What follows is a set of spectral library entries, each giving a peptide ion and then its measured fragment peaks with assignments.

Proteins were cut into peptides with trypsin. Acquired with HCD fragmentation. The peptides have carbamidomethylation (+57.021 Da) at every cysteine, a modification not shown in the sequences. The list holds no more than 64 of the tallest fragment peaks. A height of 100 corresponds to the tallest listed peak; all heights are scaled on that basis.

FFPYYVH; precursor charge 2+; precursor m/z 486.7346
101.072:4 110.072:10(H immonium) 120.081:100(F immonium) 120.089:2 129.102:5 130.086:4 132.102:2 136.075:7(Y immonium) 147.113:8 155.117:2
156.077:32(y1) 173.129:8 175.119:3 183.113:3 183.149:2 187.145:2 196.144:2 197.129:7 199.107:2 200.140:8
201.123:6 211.144:3 214.155:6 215.139:13 224.139:3 225.123:3 227.103:4 228.135:2 233.128:12(internal PY-CO) 242.150:7
243.135:4 245.129:2(internal FP) 245.185:5 255.145:12(y2) 260.197:3 261.124:19(internal PY) 267.149:38(a2) 295.143:3(b2) 327.131:2 329.185:2
339.666:19(y5++) 355.235:3 357.251:6 365.709:8 373.212:2 374.172:2 418.208:9(y3) 424.186:30(internal PYY) 444.281:2 468.316:3
495.261:6 504.317:4 523.256:6(internal PYYV) 557.361:5 581.271:10(y4) 633.361:3 658.411:2 678.326:12(y5) 730.412:8 745.421:6
771.490:2 858.518:3 901.475:4 902.474:5
Certainty: 95%

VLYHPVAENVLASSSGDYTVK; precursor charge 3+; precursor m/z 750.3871
110.072:10(H immonium) 120.081:7 129.102:13(y1-H2O) 130.086:6(y1-NH3) 136.076:24(Y immonium) 141.102:6 147.113:13(y1) 157.134:9 169.097:8 169.134:6
183.149:9 185.128:10 186.087:6 186.123:44 197.128:9 211.144:10 213.087:6 214.118:11 225.098:14 234.145:8
280.166:6 298.176:9 347.228:9(y3) 348.155:6 369.214:6 410.179:7 500.309:30 510.294:6(y4) 512.263:13(b9++) 513.279:6(b4)
522.290:6 547.798:6 561.800:9(b10++) 566.279:7 595.326:7 643.352:29 643.852:100 651.332:6 661.313:26 682.341:7(y6)
732.352:6 767.402:7 768.401:8 769.372:8(y7) 774.400:11 856.401:14(y8) 887.485:23 909.476:8(b8) 912.488:6 922.434:6
943.433:22(y9) 1000.569:15 1007.493:7 1014.469:24(y10) 1023.525:42(b9) 1055.478:8 1072.505:6 1073.484:6 1075.553:7(y20++) 1076.555:12
1122.591:30(b10) 1127.559:8(y11) 1285.697:12 1286.695:47
Certainty: 99%

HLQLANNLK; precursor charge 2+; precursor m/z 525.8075
101.072:15(Q immonium) 102.056:10 104.053:29 110.072:95(H immonium) 120.081:25 129.103:70(y1-H2O) 130.086:30(y1-NH3) 136.076:37 143.118:14 147.113:47(y1)
156.078:15 160.079:33 166.087:42 173.129:18 175.120:25 187.108:23 191.084:8 197.130:8 203.104:8 203.122:11
205.101:24 209.104:8 215.085:11 215.104:13 216.099:13 223.156:51(a2) 230.085:11 231.098:10 235.145:11 246.156:11
247.111:30 251.151:43(b2) 260.198:13(y2) 263.139:7 279.134:100 361.200:19(b3-H2O) 396.209:9(b7++) 430.279:19 508.244:8 546.288:10
558.336:10 559.334:22 563.332:9(b5) 592.262:10 594.257:24 672.406:10(y6) 675.328:10 677.382:10(b6) 687.376:9 688.384:26
689.376:11 693.306:9 722.357:8 733.382:8 783.439:19(y7-NH3) 788.410:13 790.395:10 791.413:20(b7) 800.470:23(y7) 816.419:23
817.427:52 835.430:22 913.542:16(y8) 918.477:34
Certainty: 99%